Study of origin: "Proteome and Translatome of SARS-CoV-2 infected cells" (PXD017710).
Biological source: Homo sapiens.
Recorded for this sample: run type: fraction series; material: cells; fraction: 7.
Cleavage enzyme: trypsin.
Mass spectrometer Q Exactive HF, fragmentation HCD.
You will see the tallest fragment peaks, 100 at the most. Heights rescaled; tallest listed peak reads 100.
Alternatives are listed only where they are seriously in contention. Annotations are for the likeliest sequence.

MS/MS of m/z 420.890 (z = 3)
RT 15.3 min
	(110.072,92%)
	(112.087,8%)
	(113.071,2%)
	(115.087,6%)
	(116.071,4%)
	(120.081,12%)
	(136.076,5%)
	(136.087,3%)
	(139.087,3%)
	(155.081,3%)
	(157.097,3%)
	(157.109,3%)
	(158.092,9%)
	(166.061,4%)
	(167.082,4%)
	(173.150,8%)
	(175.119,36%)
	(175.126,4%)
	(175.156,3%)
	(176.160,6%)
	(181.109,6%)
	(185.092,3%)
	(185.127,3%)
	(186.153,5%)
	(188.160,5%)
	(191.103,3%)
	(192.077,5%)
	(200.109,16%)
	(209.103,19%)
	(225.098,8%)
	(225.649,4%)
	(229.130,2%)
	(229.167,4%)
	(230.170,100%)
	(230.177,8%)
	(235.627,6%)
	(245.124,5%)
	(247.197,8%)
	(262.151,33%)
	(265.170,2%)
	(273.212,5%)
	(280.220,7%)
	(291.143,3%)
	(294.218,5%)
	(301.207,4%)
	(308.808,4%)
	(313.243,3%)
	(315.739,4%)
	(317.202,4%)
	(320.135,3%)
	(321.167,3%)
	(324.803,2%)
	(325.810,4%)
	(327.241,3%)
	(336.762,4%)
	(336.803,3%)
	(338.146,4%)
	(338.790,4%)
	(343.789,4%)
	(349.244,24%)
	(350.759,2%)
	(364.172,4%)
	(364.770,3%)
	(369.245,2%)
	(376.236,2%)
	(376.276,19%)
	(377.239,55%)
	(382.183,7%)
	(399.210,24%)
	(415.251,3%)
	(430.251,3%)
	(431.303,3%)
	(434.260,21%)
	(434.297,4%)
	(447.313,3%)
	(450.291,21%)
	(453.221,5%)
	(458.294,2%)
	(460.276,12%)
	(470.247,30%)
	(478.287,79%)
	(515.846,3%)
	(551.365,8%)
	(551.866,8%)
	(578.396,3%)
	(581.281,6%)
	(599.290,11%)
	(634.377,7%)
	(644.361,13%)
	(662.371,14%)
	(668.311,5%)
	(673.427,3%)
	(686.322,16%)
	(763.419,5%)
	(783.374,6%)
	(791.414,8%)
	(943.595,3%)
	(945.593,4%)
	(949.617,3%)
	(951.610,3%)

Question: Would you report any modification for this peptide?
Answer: Yes, a TMT 6/10/11-plex tag on the N-terminus.

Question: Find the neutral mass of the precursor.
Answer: Subtract 1.00728 from the m/z and multiply the result by 3: 1259.648 Da.

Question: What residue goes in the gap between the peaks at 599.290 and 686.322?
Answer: Gap: 87.032 | Match: serine (S) | Residue mass: 87.032

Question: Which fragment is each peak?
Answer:
* 175.12 = y(1)
* 262.15 = y(2)
* 399.21 = y(3)
* 200.11 = y(3) 2+
* 470.25 = y(4)
* 235.63 = y(4) 2+
* 599.29 = y(5)
* 686.32 = y(6)
* 783.37 = y(7)
* 377.24 = b(1)
* 478.29 = b(2)
* 662.37 = b(4)
* 791.41 = b(5)
* 157.11 = y(1)-H2O
* 158.09 = y(1)-NH3
* 245.12 = y(2)-NH3
* 382.18 = y(3)-NH3
* 191.10 = y(3)-H2O 2+
* 453.22 = y(4)-NH3
* 581.28 = y(5)-H2O
* 291.14 = y(5)-H2O 2+
* 668.31 = y(6)-H2O
* 460.28 = b(2)-H2O
* 644.36 = b(4)-H2O
* 349.24 = a(1)
* 450.29 = a(2)
* 634.38 = a(4)
* 763.42 = a(5)
* 157.10 = internal PS-CO
* 167.08 = internal PS-H2O
* 181.11 = internal AH-CO
* 185.09 = internal PS
* 209.10 = internal AH
* 225.10 = internal HS
* 320.14 = internal EAH-H2O
* 338.15 = internal EAH
* 110.07 = imm(H)
* 112.09 = imm(R-NH3)
* 120.08 = imm(F)
* 230.17 = intact tag

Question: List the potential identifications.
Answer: [+229.1629]-FTPSEAHSR (0.99)

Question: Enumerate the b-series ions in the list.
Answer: b1, b2, b4 and b5.